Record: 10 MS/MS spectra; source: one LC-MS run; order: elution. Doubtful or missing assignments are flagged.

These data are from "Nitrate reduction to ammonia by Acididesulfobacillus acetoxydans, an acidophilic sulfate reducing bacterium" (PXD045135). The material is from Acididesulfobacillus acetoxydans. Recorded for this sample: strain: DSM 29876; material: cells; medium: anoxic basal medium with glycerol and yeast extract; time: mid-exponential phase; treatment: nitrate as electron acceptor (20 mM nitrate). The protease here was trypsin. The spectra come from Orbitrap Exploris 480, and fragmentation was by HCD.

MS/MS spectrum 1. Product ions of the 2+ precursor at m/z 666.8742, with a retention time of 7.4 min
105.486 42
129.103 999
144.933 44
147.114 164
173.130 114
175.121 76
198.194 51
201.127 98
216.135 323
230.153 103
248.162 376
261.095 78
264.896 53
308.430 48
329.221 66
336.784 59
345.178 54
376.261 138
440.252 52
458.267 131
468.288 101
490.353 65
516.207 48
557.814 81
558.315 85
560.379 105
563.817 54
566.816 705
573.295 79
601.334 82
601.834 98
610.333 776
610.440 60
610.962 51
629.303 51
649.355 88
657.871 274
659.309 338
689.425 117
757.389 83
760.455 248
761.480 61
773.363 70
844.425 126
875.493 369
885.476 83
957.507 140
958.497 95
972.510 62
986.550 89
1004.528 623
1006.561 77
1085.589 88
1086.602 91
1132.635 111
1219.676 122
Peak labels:
y1-18	129.103
y1	147.114
a2	173.130
b2	201.127
internal-SK	216.135
y2-18	230.153
y2	248.162
b3	329.221
internal-SKE	345.178
y3	376.261
b4-18	440.252
b4	458.267
y10-18^2	557.814
y10-17^2	558.315
y5	560.379
y10^2	566.816
b5	573.295
y11-18^2	601.334
y11-18^2 M+1	601.834
y11^2	610.333
precursor-18^2	657.871
y6	689.425
y7	760.455
b7	773.363
b8	844.425
y8	875.493
b9	957.507
y9	1004.528
b10	1085.589
y10	1132.635
y11	1219.676
Match: ISKEDAEALKTK
How sure: 99%
Precursor mass error: +3.2 ppm
Order taken from the database: none

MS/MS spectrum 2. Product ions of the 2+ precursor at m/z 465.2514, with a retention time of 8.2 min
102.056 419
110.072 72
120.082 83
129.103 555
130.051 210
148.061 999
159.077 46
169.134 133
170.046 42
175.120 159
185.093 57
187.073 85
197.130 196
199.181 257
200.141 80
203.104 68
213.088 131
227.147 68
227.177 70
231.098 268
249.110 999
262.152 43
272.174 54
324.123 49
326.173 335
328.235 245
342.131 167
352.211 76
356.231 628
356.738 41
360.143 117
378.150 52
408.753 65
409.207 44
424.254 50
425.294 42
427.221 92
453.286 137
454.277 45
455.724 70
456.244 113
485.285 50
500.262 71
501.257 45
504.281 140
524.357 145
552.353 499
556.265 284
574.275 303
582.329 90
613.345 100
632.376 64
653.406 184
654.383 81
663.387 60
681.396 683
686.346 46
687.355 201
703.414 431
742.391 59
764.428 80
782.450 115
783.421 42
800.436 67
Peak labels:
immonium E	102.056
y1-18	130.051
y1	148.061
internal-VP-28	169.134
internal-VP	197.130
b2	200.141
b5^2	227.147
y2-18	231.098
y2	249.110
internal-PVE	326.173
a4	328.235
b4	356.231
y3-18	360.143
y3	378.150
internal-PVET	427.221
b5	453.286
precursor-18^2	456.244
a6	524.357
b6	552.353
y5-18	556.265
y5	574.275
a7	653.406
b7-18	663.387
b7	681.396
b8-18	764.428
b8	782.450
Match: KAGVPVETE
How sure: 99%
Precursor mass error: +1.8 ppm
Order taken from the database: K1-A2, G3-V4

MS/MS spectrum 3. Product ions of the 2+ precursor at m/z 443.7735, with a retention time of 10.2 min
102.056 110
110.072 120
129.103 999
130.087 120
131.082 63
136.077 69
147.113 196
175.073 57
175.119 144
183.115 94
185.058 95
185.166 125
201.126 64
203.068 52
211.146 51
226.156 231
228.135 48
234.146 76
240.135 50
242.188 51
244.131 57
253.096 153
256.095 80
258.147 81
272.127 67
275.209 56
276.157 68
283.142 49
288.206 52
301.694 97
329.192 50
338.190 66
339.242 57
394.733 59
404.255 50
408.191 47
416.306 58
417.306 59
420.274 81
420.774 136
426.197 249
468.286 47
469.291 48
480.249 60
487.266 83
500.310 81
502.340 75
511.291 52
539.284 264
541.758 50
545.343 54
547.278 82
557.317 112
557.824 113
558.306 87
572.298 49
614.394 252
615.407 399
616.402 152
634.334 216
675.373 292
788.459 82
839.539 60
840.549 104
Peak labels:
y1-18	129.103
y1-17	130.087
y1	147.113
a3	244.131
b3	272.127
y2	275.209
y4	502.340
Match: DGVINLKK
How sure: 90%
Precursor mass error: +4.6 ppm
Order taken from the database: D1-V3, N5-L6

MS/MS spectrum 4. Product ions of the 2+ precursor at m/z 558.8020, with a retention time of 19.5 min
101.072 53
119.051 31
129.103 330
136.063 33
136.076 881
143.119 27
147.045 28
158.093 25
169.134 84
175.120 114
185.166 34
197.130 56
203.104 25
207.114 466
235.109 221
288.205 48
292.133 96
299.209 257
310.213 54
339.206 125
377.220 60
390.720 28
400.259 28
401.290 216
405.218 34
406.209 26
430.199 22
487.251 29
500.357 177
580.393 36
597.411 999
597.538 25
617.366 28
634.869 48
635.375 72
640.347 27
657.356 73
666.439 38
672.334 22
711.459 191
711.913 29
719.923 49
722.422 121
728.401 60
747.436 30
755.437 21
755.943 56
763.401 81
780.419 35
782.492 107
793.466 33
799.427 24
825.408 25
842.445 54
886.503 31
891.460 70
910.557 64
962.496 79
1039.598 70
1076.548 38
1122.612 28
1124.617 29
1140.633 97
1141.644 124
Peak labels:
y1-17	158.093
y1	175.120
a2	203.104
b8-18	825.408
y8	886.503
Match: TEEAVLAEVR
How sure: 60%
Alternatives: another sequence or form (40%)
Looks chimeric with: YAGLKTEQANPVILR (3+, m/z 558.32): b2 235.109, y2 288.205, y3 401.290, y4 500.357, y5 597.411, b7 763.401, y7 782.492, b8 891.460, b9 962.496, y10 1140.633

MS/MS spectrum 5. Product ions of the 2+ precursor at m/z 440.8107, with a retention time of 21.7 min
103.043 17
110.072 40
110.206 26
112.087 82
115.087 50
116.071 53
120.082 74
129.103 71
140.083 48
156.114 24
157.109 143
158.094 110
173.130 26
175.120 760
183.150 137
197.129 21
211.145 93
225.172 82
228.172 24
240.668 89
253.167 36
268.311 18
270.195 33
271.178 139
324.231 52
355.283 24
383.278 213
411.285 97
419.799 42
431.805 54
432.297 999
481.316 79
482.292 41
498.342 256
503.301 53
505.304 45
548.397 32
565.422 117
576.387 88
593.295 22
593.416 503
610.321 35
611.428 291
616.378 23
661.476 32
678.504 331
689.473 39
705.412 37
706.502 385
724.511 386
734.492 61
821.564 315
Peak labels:
immonium R-17	112.087
y1-18	157.109
y1-17	158.094
y1	175.120
internal-LP-28	183.150
internal-LP	211.145
b4^2	240.668
b2-17	253.167
b2	270.195
y2-17	271.178
internal-ILP	324.231
a3	355.283
b3	383.278
precursor-18^2	431.805
precursor-17^2	432.297
y4-17	481.316
y4	498.342
a5	565.422
b5-17	576.387
b5	593.416
y5	611.428
a6	678.504
b6-17	689.473
b6	706.502
y6	724.511
Match: RILPLLR
How sure: 99%
Precursor mass error: +5.7 ppm
Order taken from the database: none

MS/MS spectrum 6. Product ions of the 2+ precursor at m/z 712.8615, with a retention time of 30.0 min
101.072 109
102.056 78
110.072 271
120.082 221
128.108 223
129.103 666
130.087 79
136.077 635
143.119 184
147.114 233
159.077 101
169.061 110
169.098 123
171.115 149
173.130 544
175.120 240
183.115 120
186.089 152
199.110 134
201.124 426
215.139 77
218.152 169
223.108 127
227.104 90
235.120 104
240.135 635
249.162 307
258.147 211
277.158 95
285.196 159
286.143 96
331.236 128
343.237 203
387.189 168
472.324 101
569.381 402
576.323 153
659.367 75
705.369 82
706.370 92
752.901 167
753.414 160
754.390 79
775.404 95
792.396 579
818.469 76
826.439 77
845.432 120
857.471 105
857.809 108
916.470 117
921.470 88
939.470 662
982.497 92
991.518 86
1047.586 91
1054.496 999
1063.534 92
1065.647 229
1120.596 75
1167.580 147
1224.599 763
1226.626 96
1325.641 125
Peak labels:
immonium E	102.056
immonium F	120.082
y1-18	129.103
y1-17	130.087
internal-GL-28	143.119
y1	147.114
internal-TG	159.077
internal-GL	171.115
a2	173.130
b2-18	183.115
b2	201.124
y2	218.152
b3-18	240.135
b3	258.147
internal-GLD	286.143
y3	331.236
internal-TGLD	387.189
y5	576.323
y6	705.369
y7	792.396
y8	939.470
y9	1054.496
y10	1167.580
y11	1224.599
y12	1325.641
Match: VTGLDFSENMLAK
How sure: 99%
Precursor mass error: +4.7 ppm
Order taken from the database: N9-M10

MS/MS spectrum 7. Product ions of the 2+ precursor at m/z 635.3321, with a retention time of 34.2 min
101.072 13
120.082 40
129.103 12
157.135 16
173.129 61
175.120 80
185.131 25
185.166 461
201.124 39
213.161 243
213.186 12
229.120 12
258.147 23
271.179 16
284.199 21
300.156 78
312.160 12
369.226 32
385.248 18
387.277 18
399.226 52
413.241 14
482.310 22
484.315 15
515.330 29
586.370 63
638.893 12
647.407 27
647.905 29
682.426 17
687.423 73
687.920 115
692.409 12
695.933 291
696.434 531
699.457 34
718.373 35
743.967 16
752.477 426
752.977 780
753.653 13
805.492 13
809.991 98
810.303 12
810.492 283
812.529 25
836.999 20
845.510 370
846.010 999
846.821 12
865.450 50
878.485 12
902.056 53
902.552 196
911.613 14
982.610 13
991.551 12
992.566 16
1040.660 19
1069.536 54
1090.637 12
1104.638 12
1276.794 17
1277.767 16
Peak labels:
immonium F	120.082
a2	173.129
y1	175.120
b2	201.124
b3	258.147
y6	718.373
y7	865.450
y9	1069.536
Match: SLGFFTLEEAR
How sure: 90%
Precursor mass error: +7.5 ppm
Order taken from the database: S1-L2, T6-A10
Looks chimeric with: VLADLPPREVLLAQVLR (3+, m/z 634.73): b2 213.161, b3 284.199, b4 399.226, y4 515.330, y5 586.370, y6 699.457, y8 911.613, b10 1090.637

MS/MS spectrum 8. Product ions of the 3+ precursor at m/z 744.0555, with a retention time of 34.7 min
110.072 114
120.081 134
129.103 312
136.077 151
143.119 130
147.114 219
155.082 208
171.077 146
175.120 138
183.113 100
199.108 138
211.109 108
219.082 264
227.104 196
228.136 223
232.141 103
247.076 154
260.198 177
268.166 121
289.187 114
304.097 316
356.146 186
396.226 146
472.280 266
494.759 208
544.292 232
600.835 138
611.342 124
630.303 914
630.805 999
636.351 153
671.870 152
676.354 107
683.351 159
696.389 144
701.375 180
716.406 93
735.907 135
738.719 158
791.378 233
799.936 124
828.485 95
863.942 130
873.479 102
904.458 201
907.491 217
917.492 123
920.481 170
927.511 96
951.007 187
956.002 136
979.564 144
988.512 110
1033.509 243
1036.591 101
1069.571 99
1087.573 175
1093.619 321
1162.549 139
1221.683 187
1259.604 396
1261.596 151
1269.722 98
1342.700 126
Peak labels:
y1-18	129.103
y1	147.114
a2	219.082
b2	247.076
y2	260.198
b3	304.097
y4	472.280
y15^2	799.936
y7	828.485
y17^2	907.491
b20-18^2	1033.509
y12	1269.722
Match: DMGINTSIEGVDAVLKDPDIK
How sure: 90%
Precursor mass error: +11.1 ppm
Order taken from the database: D1-M2, N5-T6, S7-E9, G10-V14, L15-D17, P18-D19
Looks chimeric with: LNPEELDEMLAGR (2+, m/z 743.87): y1 175.120, b2 228.136, y2 232.141, y7 791.378, y8 904.458, y10 1162.549, y11 1259.604

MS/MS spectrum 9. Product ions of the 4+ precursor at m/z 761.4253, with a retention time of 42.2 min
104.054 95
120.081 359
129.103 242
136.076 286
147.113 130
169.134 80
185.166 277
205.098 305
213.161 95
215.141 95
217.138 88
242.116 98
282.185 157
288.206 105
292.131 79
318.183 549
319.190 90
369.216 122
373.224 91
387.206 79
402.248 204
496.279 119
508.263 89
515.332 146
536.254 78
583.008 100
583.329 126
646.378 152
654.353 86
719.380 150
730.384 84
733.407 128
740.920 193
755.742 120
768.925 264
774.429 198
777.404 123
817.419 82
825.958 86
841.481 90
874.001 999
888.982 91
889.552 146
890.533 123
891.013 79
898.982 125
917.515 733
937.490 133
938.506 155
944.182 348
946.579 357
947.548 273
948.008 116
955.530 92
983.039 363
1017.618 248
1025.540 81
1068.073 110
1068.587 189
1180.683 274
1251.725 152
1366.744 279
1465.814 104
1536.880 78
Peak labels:
immonium M	104.054
immonium Y	136.076
a2	185.166
b2	213.161
y2	288.206
y4	402.248
b5	496.279
y5	515.332
y6	646.378
y7	774.429
b8-18	777.404
y8	937.490
y26^3	944.182
Match: LVPEGIEGRVPYKGPLAETVYQMIGGLR
How sure: 90%
Precursor mass error: +11.5 ppm
Order taken from the database: L1-V2, P3-G5, I6-V20, L27-R28
Looks chimeric with: FGLMSPLAVDAYAGPGLKSFLK (3+, m/z 761.42): y1 147.113, b2 205.098, b3 318.183, b5 536.254, y8 889.552, y9 946.579, y10 1017.618, y11 1180.683, y13 1366.744, y14 1465.814

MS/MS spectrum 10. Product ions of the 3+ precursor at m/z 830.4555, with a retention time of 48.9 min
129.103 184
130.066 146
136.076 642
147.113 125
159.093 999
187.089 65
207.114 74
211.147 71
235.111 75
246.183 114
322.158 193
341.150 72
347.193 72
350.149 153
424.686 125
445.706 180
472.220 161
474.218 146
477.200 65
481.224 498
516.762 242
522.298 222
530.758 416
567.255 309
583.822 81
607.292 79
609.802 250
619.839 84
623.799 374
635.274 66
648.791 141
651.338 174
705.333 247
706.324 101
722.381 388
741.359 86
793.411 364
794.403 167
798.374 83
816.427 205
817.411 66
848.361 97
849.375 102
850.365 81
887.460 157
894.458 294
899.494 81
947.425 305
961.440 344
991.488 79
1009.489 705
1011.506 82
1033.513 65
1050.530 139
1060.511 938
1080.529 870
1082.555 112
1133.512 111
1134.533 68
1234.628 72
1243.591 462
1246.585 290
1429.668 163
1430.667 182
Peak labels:
y1-18	129.103
y2-17^2	130.066
immonium Y	136.076
y1	147.113
y3	347.193
y10-18^2	516.762
b11-18^2	583.822
b12-17^2	619.839
y8	816.427
y9	887.460
b8	899.494
y10-17	1033.513
y10	1050.530
y12	1234.628
Match: KDTNLVLDLATAALYAGQNGLAEK
How sure: 90%
Precursor mass error: +11.0 ppm
Order taken from the database: K1-D8, L9-A12, A13-L14, G17-L21, A22-E23
Looks chimeric with: IPENPHDSAVWYADTAAEFEVK (3+, m/z 830.40): b2 211.147, y2 246.183, y4 522.298, y5 651.338, y7 793.411, y8 894.458, b9 961.440, y9 1009.489, b10 1060.511, y10 1080.529, y11 1243.591, b11 1246.585, y12 1429.668